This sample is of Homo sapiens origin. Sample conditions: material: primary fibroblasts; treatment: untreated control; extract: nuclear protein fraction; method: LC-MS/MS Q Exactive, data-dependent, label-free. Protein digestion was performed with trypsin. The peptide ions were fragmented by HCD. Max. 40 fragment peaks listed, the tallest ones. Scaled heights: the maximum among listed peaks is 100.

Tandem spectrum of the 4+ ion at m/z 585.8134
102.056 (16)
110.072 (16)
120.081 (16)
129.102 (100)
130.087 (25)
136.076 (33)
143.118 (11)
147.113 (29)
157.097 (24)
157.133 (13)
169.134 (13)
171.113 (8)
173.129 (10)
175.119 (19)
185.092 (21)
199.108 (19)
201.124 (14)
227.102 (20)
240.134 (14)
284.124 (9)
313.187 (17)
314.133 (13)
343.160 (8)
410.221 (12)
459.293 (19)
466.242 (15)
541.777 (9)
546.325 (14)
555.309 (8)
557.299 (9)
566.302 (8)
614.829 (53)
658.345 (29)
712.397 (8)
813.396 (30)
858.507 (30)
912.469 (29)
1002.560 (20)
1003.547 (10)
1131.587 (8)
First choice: SPEKIEEVLSPEGSPSKSPSKK - firm
Mods: none
Molecular formula: C101H170N26O37
Calculated mass: 2339.2220 Da
Share of listed intensity explained: 75%
Bonds covered: 13 of 21
Species: Homo sapiens
Measured neutral mass: 2339.224 Da
Order not fixed by the main ion series: S1-P2, K4-I5, G13-S14, P15-K17, P19-K21
Annotation: 102.056 imm(E) | 129.102 y(1)-H2O+ | 130.087 y(1)-NH3+ | 147.113 y(1)+ | 157.097 a(2)+ | 173.129 int LS-CO | 185.092 b(2)+ | 199.108 int PE-CO | 201.124 int LS | 227.102 int PE | 284.124 int PEG | 313.187 int PSK | 314.133 b(3)+ | 410.221 y(12)+++ | 459.293 y(4)+ | 546.325 y(5)+ | 555.309 b(5)+ | 557.299 y(11)-H2O++ | 566.302 y(11)++ | 614.829 y(12)++ | 658.345 y(13)++ | 813.396 b(7)+ | 858.507 y(8)+ | 912.469 b(8)+ | 1002.560 y(10)+ | 1131.587 y(11)+